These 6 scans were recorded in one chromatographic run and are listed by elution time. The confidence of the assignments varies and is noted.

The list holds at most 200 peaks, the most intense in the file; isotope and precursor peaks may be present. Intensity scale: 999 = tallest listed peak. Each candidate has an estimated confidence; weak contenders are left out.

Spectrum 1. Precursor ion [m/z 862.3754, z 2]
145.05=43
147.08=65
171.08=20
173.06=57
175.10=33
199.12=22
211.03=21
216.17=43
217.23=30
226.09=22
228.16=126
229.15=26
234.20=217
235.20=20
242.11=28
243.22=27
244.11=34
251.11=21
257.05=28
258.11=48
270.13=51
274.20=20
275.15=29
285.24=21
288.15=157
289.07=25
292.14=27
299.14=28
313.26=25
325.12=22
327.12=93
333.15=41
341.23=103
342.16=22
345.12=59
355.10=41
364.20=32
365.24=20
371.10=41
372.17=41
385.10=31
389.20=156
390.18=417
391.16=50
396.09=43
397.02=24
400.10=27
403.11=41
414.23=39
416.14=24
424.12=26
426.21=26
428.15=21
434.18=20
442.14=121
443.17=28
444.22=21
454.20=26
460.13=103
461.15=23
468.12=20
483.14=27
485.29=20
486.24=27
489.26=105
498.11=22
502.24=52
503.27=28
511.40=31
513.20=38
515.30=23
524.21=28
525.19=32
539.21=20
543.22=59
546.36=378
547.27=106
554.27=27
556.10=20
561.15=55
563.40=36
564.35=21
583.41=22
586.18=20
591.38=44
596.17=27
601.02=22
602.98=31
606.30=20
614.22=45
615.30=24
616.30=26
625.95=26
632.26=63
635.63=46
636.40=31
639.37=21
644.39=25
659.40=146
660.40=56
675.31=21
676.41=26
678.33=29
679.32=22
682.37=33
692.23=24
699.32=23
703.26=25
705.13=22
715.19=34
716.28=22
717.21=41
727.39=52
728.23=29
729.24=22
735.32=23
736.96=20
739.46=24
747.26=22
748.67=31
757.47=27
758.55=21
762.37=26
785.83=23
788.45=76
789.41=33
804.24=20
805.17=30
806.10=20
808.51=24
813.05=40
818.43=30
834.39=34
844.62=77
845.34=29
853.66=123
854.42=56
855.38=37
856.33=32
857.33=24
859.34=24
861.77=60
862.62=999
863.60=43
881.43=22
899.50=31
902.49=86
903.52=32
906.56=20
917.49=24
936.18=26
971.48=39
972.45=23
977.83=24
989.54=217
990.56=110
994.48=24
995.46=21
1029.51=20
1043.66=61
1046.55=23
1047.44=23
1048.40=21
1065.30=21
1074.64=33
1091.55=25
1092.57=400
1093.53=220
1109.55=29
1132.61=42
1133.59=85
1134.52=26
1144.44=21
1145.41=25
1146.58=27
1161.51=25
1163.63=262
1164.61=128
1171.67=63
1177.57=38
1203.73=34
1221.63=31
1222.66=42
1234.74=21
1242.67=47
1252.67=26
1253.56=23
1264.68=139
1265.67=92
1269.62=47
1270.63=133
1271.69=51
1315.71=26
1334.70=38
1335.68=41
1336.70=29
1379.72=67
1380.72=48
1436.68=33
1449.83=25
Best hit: GDN[+0.9840]GDTACSNEIGVGVSK
Estimated probability: 90%
From protein: Fibrillin-1 (FBN1, P35555)
Annotated peaks:
  390.18 y4+
  1092.57 y11+
  546.36 y6+
  1163.63 y12+
  1093.53 y11+ M+1
  989.54 y10+
  234.20 y2+
  288.15 b3+
  659.40 y7+
  1264.68 y13+
  1164.61 y12+ M+1
  853.66 precursor-H2O++
  442.14 b5-H2O+
  990.56 y10+ M+1
  547.27 y6+ M+1
  489.26 y5+
  460.13 b5+
  327.12 b4-H2O+
  1265.67 y13+ M+1
  902.49 y9+
  788.45 y8+
  1379.72 y14+
  147.08 y1+
  632.26 b7+
  345.12 b4+
  543.22 b6-H2O+
  173.06 b2+
  660.40 y7+ M+1
  561.15 b6+
  270.13 b3-H2O+
  391.16 y4+ M+1
  1380.72 y14+ M+1
  614.22 b7-H2O+
  145.05 a2+
  216.17 y2-H2O+
  333.15 y3+
  717.21 b8-H2O+
  1436.68 y15+
  789.41 y8+ M+1
  903.52 y9+ M+1
  1146.58 y12-NH3+
  1161.51 b12-NH3+
  1047.44 b11-H2O+
  461.15 b5+ M+1
  735.32 b8+
  1065.30 b11+
  804.24 b9-H2O+

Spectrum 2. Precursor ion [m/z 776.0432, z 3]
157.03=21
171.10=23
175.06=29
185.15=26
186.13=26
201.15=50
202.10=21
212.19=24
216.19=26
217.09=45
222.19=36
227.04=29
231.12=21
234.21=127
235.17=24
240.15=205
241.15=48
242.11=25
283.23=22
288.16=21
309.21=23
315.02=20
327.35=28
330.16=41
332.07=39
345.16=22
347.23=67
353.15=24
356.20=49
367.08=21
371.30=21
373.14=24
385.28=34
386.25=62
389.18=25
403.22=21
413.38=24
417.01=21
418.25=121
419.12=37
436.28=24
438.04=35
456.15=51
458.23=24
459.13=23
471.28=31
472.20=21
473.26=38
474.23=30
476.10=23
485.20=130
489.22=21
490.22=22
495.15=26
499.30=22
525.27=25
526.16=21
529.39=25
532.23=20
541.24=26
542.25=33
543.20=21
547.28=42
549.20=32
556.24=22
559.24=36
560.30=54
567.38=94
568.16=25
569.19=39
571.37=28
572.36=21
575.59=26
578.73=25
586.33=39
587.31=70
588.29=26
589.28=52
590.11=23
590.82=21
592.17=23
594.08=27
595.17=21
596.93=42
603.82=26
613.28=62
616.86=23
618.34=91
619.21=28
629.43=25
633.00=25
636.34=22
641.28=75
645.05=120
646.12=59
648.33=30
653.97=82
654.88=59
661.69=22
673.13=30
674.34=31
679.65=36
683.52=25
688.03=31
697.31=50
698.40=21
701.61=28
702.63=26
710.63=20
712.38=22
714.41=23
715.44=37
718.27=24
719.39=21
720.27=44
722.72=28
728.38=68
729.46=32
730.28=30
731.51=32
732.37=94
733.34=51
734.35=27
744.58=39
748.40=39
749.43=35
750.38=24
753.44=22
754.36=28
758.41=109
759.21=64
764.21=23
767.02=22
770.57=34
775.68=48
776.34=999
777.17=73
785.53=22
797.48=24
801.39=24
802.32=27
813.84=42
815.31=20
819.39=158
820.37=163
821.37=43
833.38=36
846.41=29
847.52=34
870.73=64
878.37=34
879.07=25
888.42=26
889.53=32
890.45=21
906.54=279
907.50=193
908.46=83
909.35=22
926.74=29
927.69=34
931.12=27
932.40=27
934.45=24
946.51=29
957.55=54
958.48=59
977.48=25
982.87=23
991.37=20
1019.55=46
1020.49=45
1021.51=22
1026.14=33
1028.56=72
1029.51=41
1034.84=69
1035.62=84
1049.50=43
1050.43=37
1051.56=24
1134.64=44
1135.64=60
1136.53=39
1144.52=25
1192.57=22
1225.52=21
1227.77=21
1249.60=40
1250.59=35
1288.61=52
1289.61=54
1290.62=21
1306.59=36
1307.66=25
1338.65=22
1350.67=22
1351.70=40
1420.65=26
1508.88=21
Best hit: EKSELKMETDDLSSNAEAISK at M+1
Estimated probability: 90%
Other contenders: EKSELKMETDDLSSN[Deamidated]AEAISK, 10%
From protein: Myosin-8 (MYH8, P13535)
Annotated peaks, assuming the first:
  906.54 y9+
  240.15 b2-H2O+
  907.50 y9+ M+1
  819.39 y8+
  234.21 y2+
  418.25 y4+
  645.05 b11-H2O++
  732.37 y7+
  618.34 y6+
  653.97 b11++
  587.31 b5+
  347.23 y3+
  958.48 b8-NH3+
  733.34 y7+ M+1
  1019.55 y10+
  217.09 y2-NH3+
  1134.64 y11+
  547.28 y5+
  330.16 y3-NH3+
  1249.60 y12+
  419.12 y4+ M+1
  715.44 b6+
  1306.59 b11+
  1250.59 y12+ M+1
  846.41 b7+
  926.74 y17++
  619.21 y6+ M+1
  588.29 b5+ M+1
  888.42 y9-H2O+
  1307.66 b11+ M+1
  801.39 y8-H2O+
  714.41 y7-H2O+
  1350.67 y13+
  345.16 b3+
  710.63 b12++

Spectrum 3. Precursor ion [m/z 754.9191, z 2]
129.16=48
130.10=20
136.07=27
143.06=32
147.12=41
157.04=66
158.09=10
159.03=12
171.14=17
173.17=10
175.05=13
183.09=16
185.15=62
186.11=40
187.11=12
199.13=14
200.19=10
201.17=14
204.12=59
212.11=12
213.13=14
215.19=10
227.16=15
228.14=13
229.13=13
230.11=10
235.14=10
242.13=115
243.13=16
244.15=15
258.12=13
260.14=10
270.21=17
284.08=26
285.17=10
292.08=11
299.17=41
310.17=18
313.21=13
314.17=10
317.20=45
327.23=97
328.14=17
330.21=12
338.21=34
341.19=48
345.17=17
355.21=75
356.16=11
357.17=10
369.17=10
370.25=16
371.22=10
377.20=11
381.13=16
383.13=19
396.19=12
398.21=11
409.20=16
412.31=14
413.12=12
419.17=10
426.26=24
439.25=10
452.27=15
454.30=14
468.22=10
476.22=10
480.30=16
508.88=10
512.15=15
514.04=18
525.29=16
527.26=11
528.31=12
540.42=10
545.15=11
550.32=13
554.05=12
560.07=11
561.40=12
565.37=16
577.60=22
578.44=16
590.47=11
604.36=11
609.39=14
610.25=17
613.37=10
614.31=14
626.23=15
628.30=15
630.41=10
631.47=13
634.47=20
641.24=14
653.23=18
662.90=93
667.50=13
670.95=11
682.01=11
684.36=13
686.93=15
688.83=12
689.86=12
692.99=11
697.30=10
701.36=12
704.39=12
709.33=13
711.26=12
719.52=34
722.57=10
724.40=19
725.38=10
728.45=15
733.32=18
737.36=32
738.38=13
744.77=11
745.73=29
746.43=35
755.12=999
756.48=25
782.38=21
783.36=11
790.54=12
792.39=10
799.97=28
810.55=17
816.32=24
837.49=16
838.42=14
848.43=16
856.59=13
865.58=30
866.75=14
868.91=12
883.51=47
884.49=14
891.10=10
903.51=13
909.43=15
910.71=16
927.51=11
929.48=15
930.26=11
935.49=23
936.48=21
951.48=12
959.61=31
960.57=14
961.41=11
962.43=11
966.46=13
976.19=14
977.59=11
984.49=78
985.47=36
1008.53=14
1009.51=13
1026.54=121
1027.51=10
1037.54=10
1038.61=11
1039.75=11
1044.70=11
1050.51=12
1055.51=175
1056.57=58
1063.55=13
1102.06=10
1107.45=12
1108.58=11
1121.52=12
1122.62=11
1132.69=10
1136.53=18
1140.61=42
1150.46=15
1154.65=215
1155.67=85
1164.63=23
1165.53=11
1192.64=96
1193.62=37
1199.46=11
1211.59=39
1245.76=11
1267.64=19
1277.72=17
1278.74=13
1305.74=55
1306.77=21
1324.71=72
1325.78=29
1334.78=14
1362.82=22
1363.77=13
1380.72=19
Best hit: ALGIVATTGVGTEIGK plus a sodium ion in place of a proton (+21.982 Da), site not determined
Estimated probability: 90%
From protein: Sarcoplasmic/endoplasmic reticulum calcium ATPase 1 (ATP2A1, O14983)
Annotated peaks:
  1154.65 y12+
  1055.51 y11+
  242.13 b3+
  327.23 a4+
  1192.64 b13+
  662.90 y14++
  1155.67 y12+ M+1
  984.49 y10+
  355.21 b4+
  1324.71 y14+
  157.04 a2+
  185.15 b2+
  204.12 y2+
  1056.57 y11+ M+1
  1305.74 b14+
  129.16 y1-H2O+
  317.20 y3+
  299.17 y3-H2O+
  147.12 y1+
  1193.62 b13+ M+1
  985.47 y10+ M+1
  719.52 y15++
  1325.78 y14+ M+1
  426.26 a5+
  1164.63 a13+
  1362.82 b15+
  782.38 y8+
  634.47 y13++
  1267.64 y13+
  525.29 b6+
  626.23 y6+
  454.30 b5+
  966.46 y10-H2O+
  1363.77 b15+ M+1
  356.16 b4+ M+1
  783.36 y8+ M+1
  468.22 y4+
  1037.54 y11-H2O+

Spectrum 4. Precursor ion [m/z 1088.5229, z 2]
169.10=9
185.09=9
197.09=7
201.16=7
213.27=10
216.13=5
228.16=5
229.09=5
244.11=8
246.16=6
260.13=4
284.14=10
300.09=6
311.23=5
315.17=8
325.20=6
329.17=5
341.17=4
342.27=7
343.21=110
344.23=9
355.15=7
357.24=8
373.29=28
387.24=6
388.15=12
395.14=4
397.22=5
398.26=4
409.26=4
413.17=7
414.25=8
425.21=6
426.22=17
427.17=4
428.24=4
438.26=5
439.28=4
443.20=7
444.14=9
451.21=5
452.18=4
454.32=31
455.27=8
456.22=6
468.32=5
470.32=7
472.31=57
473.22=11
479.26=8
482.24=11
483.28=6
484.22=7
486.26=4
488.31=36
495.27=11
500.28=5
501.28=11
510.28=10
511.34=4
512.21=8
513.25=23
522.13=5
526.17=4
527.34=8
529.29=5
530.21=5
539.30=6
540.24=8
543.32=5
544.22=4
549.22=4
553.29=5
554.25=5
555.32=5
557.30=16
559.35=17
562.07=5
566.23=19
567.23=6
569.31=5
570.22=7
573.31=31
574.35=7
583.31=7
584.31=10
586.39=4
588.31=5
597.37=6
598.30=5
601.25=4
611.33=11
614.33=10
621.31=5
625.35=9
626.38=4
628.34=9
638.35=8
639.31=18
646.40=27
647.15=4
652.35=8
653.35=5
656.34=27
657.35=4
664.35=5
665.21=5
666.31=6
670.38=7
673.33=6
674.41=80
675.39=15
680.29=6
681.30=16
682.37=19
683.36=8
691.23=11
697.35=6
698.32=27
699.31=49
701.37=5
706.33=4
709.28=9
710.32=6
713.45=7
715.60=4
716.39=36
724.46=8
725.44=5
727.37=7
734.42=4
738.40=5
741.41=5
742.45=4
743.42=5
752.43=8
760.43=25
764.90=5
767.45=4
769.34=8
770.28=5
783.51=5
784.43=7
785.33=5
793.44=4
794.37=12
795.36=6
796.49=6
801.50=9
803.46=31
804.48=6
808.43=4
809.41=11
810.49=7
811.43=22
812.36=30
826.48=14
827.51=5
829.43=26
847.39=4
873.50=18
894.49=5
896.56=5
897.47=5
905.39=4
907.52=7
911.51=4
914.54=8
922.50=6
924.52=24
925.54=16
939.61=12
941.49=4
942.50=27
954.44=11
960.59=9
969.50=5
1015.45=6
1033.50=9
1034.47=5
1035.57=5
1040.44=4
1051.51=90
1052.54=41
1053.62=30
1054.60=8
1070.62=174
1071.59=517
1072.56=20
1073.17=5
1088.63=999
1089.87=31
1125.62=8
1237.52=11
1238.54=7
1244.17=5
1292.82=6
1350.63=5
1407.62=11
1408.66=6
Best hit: VLAENEIGIGEPC[+47.9847]ETTEPVK
Estimated probability: 40%
Annotated peaks:
  343.21 y3+
  1051.51 y9+
  674.41 y6+
  472.31 y4+
  1052.54 y9+ M+1
  454.32 y4-H2O+
  573.31 y5+
  803.46 y7+
  656.34 b6+
  639.31 b6-NH3+
  675.39 y6+ M+1
  826.48 b8+
  939.61 b9+
  473.22 y4+ M+1
  809.41 b8-NH3+
  1407.62 y13+
  954.44 y8+
  1237.52 y11+
  455.27 y4-H2O+ M+1
  810.49 b8-NH3+ M+1
  574.35 y5+ M+1
  1238.54 y11+ M+1
  1408.66 y13+ M+1
  804.48 y7+ M+1
  827.51 b8+ M+1
  657.35 b6+ M+1

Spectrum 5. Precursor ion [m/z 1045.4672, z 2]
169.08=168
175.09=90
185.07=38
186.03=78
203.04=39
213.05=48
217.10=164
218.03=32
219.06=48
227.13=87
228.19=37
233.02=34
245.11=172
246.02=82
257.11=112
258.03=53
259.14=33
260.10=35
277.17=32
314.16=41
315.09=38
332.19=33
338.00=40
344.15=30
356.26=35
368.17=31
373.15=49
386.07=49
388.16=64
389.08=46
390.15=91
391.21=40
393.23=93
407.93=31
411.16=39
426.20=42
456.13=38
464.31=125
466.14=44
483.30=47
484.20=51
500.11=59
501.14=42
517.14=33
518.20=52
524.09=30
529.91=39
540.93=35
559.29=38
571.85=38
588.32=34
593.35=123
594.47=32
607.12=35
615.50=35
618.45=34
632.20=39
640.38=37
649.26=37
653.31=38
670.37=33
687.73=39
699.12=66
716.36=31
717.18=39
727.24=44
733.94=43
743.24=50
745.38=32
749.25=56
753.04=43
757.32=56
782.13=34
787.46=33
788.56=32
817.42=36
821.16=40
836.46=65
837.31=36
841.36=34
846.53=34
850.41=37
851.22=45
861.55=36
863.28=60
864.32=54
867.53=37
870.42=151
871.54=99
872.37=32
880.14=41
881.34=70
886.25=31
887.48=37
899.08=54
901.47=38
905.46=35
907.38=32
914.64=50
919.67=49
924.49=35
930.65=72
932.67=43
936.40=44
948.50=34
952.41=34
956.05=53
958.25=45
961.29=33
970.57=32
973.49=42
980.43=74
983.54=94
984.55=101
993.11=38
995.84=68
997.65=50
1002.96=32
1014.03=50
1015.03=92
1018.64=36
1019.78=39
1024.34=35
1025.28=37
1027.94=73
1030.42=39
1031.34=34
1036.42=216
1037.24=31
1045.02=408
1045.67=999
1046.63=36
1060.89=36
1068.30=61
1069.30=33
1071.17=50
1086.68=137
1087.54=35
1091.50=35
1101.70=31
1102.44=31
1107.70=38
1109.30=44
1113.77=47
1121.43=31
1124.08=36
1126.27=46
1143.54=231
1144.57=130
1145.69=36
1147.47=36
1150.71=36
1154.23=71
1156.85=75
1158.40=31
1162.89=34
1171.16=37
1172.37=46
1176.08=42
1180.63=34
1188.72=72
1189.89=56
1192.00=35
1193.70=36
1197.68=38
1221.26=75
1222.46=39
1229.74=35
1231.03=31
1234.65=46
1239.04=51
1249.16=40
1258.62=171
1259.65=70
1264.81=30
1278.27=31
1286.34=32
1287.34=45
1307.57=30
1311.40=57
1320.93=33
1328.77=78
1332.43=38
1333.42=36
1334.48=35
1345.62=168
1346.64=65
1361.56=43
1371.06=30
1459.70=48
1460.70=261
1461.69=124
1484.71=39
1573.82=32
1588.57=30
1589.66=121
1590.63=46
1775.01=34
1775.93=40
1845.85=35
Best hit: LMAGQEDSN[+0.9840]GCINYEAFVK
Estimated probability: 80%
Annotated peaks:
  1460.70 y13+
  1143.54 y10+
  1036.42 precursor-H2O++
  245.11 b2+
  1258.62 y11+
  1345.62 y12+
  217.10 a2+
  870.42 y7+
  1086.68 y9+
  1144.57 y10+ M+1
  464.31 y4+
  1461.69 y13+ M+1
  593.35 y5+
  1589.66 y14+
  871.54 y7+ M+1
  983.54 y8+
  393.23 y3+
  227.13 b2-H2O+
  1259.65 y11+ M+1
  1346.64 y12+ M+1
  484.20 b5-NH3+
  373.15 b4+
  483.30 b5-H2O+
  1590.63 y14+ M+1
  727.24 b7-H2O+
  1087.54 y9+ M+1
  1845.85 y17+
  594.47 y5+ M+1
  745.38 b7+

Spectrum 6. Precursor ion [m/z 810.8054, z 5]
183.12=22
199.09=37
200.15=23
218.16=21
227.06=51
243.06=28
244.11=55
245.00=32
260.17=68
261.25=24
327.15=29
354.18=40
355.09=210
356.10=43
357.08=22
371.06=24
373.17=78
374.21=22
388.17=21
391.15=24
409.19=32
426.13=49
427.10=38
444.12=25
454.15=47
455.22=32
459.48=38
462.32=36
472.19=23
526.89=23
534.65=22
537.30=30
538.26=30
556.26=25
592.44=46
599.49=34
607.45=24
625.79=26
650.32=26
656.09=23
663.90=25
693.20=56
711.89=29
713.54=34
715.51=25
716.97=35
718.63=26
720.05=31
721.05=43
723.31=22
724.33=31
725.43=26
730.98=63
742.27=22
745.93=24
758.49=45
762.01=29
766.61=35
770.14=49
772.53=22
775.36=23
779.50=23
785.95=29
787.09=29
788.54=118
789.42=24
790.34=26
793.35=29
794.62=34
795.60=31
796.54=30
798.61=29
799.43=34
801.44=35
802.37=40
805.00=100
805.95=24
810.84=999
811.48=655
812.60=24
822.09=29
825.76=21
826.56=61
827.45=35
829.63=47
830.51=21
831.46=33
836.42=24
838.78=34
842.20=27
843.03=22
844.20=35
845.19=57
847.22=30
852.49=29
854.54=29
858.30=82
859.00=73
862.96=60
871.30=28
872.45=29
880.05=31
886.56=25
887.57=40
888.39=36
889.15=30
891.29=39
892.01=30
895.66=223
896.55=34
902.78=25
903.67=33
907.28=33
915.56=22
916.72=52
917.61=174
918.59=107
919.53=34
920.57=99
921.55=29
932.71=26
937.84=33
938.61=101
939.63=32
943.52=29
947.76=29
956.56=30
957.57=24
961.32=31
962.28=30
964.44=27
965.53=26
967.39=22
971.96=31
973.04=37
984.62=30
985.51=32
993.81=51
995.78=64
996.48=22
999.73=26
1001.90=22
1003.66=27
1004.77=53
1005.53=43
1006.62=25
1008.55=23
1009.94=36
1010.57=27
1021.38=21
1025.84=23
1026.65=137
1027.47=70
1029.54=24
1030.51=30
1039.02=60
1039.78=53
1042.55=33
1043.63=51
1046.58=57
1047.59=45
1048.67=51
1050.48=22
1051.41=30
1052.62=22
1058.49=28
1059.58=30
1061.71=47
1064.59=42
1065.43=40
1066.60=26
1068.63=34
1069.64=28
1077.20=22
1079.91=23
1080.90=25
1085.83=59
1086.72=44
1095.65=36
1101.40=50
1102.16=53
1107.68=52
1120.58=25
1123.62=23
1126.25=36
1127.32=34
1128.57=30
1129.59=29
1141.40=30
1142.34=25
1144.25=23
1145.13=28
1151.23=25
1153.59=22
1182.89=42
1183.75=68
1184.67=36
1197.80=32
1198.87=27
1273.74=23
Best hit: EDQVMQQNPPKFDKIEDMAM[Oxidation]LTFLHEPAVLYNLK at M+1
Estimated probability: 60%
Other contenders: EDQVMQQNPPKFDKIEDM[Oxidation]AMLTFLHEPAVLYNLK at M+1, 20%; EDQVMQQNPPKFDKIEDMAM[Oxidation]LTFLHEPAVLYN[Deamidated]LK, 15%
From protein: Myosin-7 (MYH7, P12883)
Annotated peaks, assuming the first:
  355.09 b3-H2O+
  917.61 y8+
  1026.65 y26+++
  918.59 y8+ M+1
  938.61 y16++
  373.17 b3+
  1183.75 y10+
  260.17 y2+
  1046.58 y9+
  1061.71 y18++
  1047.59 y9+ M+1
  1184.67 y10+ M+1
  1126.25 y19++
  537.30 y4+
  650.32 y5+
  472.19 b4+

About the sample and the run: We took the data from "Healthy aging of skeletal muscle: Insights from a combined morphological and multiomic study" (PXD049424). In terms of species, the sample is from Homo sapiens. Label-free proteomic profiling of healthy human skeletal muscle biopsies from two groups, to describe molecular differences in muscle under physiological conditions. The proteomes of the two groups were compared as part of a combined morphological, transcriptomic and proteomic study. Sample details: material: skeletal muscle biopsy; clinical group: healthy (no neuromuscular disorder); extract: whole tissue protein lysate, tryptic digest. The digesting enzyme was trypsin. Spectra were recorded on Orbitrap Fusion Lumos using HCD fragmentation. Fragment tolerance: 0.5 m/z.